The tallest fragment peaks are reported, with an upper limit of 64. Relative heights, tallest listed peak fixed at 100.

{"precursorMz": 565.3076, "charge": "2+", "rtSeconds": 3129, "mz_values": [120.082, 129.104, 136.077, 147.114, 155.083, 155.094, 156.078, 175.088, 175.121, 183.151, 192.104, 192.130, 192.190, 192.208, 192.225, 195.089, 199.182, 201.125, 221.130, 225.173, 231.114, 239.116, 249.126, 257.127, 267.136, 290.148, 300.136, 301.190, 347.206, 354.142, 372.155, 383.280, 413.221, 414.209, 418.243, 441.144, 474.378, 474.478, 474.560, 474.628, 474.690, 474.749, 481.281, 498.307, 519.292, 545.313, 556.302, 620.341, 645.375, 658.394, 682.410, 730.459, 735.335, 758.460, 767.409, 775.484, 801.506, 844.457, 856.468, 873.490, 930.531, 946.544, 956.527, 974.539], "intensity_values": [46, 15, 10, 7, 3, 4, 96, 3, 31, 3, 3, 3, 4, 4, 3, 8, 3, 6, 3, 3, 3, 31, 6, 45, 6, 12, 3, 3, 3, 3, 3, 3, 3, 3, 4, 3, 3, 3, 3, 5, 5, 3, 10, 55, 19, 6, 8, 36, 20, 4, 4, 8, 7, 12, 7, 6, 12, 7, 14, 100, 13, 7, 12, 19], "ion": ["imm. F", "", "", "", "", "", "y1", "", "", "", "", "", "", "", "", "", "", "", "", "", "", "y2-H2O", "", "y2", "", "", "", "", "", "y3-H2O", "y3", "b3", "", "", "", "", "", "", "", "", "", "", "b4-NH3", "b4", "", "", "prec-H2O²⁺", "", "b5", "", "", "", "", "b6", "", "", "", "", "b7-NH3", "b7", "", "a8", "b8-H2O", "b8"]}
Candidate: RLLDFLDTH [0.99]
PTMs: none; Formula: C51H80N14O15; Theoretical neutral mass: 1128.5928 Da; Explained intensity: 60%; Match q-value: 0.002; From protein: Structure-specific endonuclease subunit SLX4 (SLX4, Q8IY92); Species: Homo sapiens; Precursor neutral mass: 1128.601 Da

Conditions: Biological source: Homo sapiens. Digested with trypsin. Instrument and fragmentation method: Q Exactive, HCD.